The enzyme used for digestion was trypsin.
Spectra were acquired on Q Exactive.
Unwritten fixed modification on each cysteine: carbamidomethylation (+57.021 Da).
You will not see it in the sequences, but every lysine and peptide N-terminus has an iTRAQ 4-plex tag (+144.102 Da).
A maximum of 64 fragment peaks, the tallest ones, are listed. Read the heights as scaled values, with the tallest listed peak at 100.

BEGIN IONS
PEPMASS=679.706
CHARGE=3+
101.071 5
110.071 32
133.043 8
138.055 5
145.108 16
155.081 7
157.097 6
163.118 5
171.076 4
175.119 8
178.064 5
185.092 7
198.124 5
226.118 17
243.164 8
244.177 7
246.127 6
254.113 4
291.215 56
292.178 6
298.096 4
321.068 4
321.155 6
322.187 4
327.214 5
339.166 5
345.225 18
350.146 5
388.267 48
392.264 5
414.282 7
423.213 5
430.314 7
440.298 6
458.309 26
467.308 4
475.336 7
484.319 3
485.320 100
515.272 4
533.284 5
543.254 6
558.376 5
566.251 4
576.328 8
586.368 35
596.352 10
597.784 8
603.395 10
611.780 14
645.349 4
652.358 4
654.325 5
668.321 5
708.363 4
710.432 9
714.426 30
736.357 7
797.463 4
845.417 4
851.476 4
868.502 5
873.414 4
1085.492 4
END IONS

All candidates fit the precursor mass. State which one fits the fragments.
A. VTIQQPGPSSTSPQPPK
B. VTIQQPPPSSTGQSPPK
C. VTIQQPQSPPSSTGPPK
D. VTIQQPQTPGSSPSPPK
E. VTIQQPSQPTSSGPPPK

A = VTIQQPGPSSTSPQPPK. b and y ions that find a matching peak: 12 for A, 9 for B, 9 for C, 9 for D and 9 for E.

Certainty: 0.90
Peak labels: y1 = 291.215; y2 = 388.267; y3 = 485.320; y3^2 = 243.164; y5 = 710.432; y6 = 797.463; b1 = 244.177; b2 = 345.225; b3 = 458.309; b4 = 586.368; b5 = 714.426; b7 = 868.502; y3-H2O = 467.308; y4-NH3 = 596.352; b2-H2O = 327.214; b3-H2O = 440.298; b7-NH3 = 851.476; a3 = 430.314; a4 = 558.376; internal PG = 155.081; internal PS-CO = 157.097; internal PS = 185.092; internal QP-CO = 198.124; internal QP = 226.118; internal PGPS = 339.166; imm(Q) = 101.071; whole tag = 145.108